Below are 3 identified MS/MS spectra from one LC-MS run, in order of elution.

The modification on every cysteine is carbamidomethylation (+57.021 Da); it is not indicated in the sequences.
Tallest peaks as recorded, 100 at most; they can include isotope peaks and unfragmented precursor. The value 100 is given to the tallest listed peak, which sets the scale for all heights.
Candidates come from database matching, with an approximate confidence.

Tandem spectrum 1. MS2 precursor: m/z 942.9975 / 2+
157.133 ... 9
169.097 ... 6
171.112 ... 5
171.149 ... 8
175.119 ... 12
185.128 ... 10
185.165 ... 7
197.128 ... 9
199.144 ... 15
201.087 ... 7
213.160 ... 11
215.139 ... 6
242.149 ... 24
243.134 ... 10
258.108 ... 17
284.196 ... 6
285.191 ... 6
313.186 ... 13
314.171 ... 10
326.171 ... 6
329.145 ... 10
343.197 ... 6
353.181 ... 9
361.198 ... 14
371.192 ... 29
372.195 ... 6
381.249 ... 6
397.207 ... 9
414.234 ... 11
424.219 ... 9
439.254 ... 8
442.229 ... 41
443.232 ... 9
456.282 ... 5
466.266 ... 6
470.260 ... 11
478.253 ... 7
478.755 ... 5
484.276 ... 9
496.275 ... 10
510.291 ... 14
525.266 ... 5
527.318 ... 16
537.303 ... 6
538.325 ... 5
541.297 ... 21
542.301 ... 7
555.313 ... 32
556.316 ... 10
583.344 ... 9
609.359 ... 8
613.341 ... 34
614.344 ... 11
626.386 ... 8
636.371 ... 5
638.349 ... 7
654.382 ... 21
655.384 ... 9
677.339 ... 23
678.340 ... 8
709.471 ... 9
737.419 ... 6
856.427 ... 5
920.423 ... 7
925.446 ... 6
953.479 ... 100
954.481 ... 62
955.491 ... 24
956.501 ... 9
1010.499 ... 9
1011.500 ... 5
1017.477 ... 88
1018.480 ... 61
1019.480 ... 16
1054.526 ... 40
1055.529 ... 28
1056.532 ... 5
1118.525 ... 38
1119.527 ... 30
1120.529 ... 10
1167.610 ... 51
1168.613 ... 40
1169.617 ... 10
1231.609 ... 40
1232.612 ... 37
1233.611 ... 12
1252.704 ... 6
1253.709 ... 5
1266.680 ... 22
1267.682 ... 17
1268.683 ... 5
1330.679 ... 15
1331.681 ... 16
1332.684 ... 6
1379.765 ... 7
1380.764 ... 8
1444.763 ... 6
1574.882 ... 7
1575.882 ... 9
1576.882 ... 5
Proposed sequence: ALGAELVLTPGADGM[+15.9949]GGAIR (99%)
Matched intensity: 77%
Peak identities: y1+ at 175.119, y7+ at 677.339, y10+ at 920.423, y11+ at 1017.477, y12+ at 1118.525, y13+ at 1231.609, y14+ at 1330.679, b2+ at 185.128, b3+ at 242.149, b4+ at 313.186, b5+ at 442.229, b6+ at 555.313, b7+ at 654.382, y6-CH4SO+ at 556.316, y7-CH4SO+ at 613.341, y10-CH4SO+ at 856.427, y11-CH4SO+ at 953.479, y12-CH4SO+ at 1054.526, y13-CH4SO+ at 1167.610, y14-CH4SO+ at 1266.680, y15-CH4SO+ at 1379.765, b5-H2O+ at 424.219, b6-H2O+ at 537.303, b7-H2O+ at 636.371, a2+ at 157.133, a4+ at 285.191, a5+ at 414.234, a6+ at 527.318, a7+ at 626.386, int(GAE) at 258.108, int(AEL) at 314.171, int(LGAE) at 371.192, int(LGAE) iso1 at 372.195, b5+ iso1 at 443.232, y7-CH4SO+ iso1 at 614.344, b7+ iso1 at 655.384, y7+ iso1 at 678.340, y11-CH4SO+ iso1 at 954.481, y11-CH4SO+ iso2 at 955.491, y11-CH4SO+ iso3 at 956.501, y11+ iso1 at 1018.480, y11+ iso2 at 1019.480, y12-CH4SO+ iso1 at 1055.529, y12-CH4SO+ iso2 at 1056.532, y12+ iso1 at 1119.527, y12+ iso2 at 1120.529, y13-CH4SO+ iso1 at 1168.613, y13-CH4SO+ iso2 at 1169.617, y13+ iso1 at 1232.612, y13+ iso2 at 1233.611, y14-CH4SO+ iso1 at 1267.682, y14-CH4SO+ iso2 at 1268.683, y14+ iso1 at 1331.681, y14+ iso2 at 1332.684, y15-CH4SO+ iso1 at 1380.764

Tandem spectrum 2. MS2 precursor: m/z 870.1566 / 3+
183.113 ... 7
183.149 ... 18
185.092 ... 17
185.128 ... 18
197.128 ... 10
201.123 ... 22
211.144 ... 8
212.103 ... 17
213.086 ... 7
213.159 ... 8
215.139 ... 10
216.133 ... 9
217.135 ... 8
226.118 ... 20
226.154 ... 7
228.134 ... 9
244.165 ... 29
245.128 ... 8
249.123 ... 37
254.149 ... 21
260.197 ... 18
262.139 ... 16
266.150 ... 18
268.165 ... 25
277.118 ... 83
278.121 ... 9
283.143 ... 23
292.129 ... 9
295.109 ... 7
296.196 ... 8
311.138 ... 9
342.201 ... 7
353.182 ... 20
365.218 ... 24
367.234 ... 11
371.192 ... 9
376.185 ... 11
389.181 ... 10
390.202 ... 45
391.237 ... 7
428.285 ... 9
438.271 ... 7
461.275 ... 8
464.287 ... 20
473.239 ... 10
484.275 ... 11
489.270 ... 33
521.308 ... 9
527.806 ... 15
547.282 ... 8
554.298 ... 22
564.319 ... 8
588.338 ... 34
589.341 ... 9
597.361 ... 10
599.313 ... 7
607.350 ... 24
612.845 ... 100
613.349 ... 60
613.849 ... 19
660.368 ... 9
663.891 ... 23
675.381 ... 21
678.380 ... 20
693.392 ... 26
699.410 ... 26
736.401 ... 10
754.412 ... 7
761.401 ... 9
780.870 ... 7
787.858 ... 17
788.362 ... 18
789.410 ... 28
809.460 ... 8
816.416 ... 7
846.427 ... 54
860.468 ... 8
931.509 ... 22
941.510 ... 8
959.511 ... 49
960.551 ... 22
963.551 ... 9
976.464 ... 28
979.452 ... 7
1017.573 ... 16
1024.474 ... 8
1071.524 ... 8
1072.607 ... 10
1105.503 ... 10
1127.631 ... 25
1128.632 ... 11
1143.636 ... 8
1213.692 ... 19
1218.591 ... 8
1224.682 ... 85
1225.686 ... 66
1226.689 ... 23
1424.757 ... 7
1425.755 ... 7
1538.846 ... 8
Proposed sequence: FEIVVPSVSILAEPPVAVVDSVVDK (99%)
Matched intensity: 46%
Peak identities: y2+ at 262.139, y7+ at 761.401, y8+ at 860.468, y9+ at 931.509, y11+ at 1127.631, y11++ at 564.319, y12+ at 1224.682, y12++ at 612.845, y14+ at 1424.757, b2+ at 277.118, b3+ at 390.202, b4+ at 489.270, b5+ at 588.338, b7-H2O+ at 754.412, a2+ at 249.123, a4+ at 461.275, int(PVA) at 268.165, int(VVP) at 296.196, int(EIV) at 342.201, int(PPVA) at 365.218, int(PVAV) at 367.234, int(PSVS) at 371.192, int(PPVAV) at 464.287, int(PSVSI) at 484.275, int(PSVSIL) at 597.361, b2+ iso1 at 278.121, b5+ iso1 at 589.341, y12++ iso1 at 613.349, y12++ iso2 at 613.849, y11+ iso1 at 1128.632, y12+ iso1 at 1225.686, y12+ iso2 at 1226.689, y14+ iso1 at 1425.755

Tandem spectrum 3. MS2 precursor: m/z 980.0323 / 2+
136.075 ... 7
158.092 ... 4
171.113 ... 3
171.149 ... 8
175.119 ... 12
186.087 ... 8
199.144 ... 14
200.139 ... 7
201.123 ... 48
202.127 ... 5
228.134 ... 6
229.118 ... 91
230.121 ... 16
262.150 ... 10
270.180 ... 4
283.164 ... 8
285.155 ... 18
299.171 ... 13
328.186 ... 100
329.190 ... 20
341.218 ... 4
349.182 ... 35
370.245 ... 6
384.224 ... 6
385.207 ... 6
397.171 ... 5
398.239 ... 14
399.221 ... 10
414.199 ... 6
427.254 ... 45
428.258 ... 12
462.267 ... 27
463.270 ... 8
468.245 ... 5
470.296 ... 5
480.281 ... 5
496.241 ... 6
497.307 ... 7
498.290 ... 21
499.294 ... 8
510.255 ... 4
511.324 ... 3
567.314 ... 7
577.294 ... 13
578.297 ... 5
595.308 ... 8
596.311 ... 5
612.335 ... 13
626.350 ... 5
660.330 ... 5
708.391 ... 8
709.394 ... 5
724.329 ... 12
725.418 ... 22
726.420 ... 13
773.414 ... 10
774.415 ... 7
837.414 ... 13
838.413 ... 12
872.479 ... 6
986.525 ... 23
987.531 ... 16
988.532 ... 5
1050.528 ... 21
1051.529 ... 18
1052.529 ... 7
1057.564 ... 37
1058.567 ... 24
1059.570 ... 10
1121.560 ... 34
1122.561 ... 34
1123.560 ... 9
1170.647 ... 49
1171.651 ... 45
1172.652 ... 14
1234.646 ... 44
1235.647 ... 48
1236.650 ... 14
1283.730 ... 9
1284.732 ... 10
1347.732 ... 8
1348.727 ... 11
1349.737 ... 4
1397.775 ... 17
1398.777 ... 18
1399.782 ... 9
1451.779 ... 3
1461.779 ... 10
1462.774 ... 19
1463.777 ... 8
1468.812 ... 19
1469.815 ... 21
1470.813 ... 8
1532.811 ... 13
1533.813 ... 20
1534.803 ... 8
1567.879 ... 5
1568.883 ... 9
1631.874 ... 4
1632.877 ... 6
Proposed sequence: DIVVANIIANVIM[+15.9949]DISSR (99%)
Matched intensity: 92%
Peak identities: y1+ at 175.119, y2+ at 262.150, y3+ at 349.182, y4+ at 462.267, y5+ at 577.294, y6+ at 724.329, y7+ at 837.414, y9+ at 1050.528, y10+ at 1121.560, y11+ at 1234.646, y12+ at 1347.732, y13+ at 1461.779, y14+ at 1532.811, y15+ at 1631.874, b2+ at 229.118, b3+ at 328.186, b4+ at 427.254, b5+ at 498.290, b6+ at 612.335, b7+ at 725.418, y1-NH3+ at 158.092, y6-CH4SO+ at 660.330, y7-CH4SO+ at 773.414, y8-CH4SO+ at 872.479, y9-CH4SO+ at 986.525, y10-CH4SO+ at 1057.564, y11-CH4SO+ at 1170.647, y12-CH4SO+ at 1283.730, y13-CH4SO+ at 1397.775, y14-CH4SO+ at 1468.812, y15-CH4SO+ at 1567.879, b5-H2O+ at 480.281, b6-NH3+ at 595.308, b7-NH3+ at 708.391, a2+ at 201.123, a5+ at 470.296, int(VA) at 171.113, int(VV-CO) at 171.149, int(AN) at 186.087, int(VV) at 199.144, int(NI-CO) at 200.139, int(NI) at 228.134, int(VVA) at 270.180, int(VAN) at 285.155, int(ANI) at 299.171, int(NII) at 341.218, int(VVAN) at 384.224, int(VANI) at 398.239, a2+ iso1 at 202.127, b2+ iso1 at 230.121, b3+ iso1 at 329.190, b4+ iso1 at 428.258, y4+ iso1 at 463.270, b5+ iso1 at 499.294, y5+ iso1 at 578.297, b6-NH3+ iso1 at 596.311, b7-NH3+ iso1 at 709.394, b7+ iso1 at 726.420, y7-CH4SO+ iso1 at 774.415, y7+ iso1 at 838.413, y9-CH4SO+ iso1 at 987.531, y9-CH4SO+ iso2 at 988.532, y9+ iso1 at 1051.529, y9+ iso2 at 1052.529, y10-CH4SO+ iso1 at 1058.567, y10-CH4SO+ iso2 at 1059.570, y10+ iso1 at 1122.561, y10+ iso2 at 1123.560, y11-CH4SO+ iso1 at 1171.651, y11-CH4SO+ iso2 at 1172.652, y11+ iso1 at 1235.647, y11+ iso2 at 1236.650, y12-CH4SO+ iso1 at 1284.732, y12+ iso1 at 1348.727, y12+ iso2 at 1349.737, y13-CH4SO+ iso1 at 1398.777, y13-CH4SO+ iso2 at 1399.782, y14-CH4SO+ iso1 at 1469.815, y14-CH4SO+ iso2 at 1470.813, y14+ iso1 at 1533.813, y14+ iso2 at 1534.803, y15-CH4SO+ iso1 at 1568.883, y15+ iso1 at 1632.877

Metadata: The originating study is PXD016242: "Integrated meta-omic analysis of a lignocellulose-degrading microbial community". Experimental condition: organism: SEM1b microbial consortium (Ruminiclostridium thermocellum, Coprothermobacter proteolyticus, Methanothermobacter thermautotrophicus and others); material: cells from culture; medium: spruce cellulose medium; time: 13 h. The enzyme used for digestion was trypsin. The peptide ions were fragmented by HCD; the mass spectrometer was Q Exactive.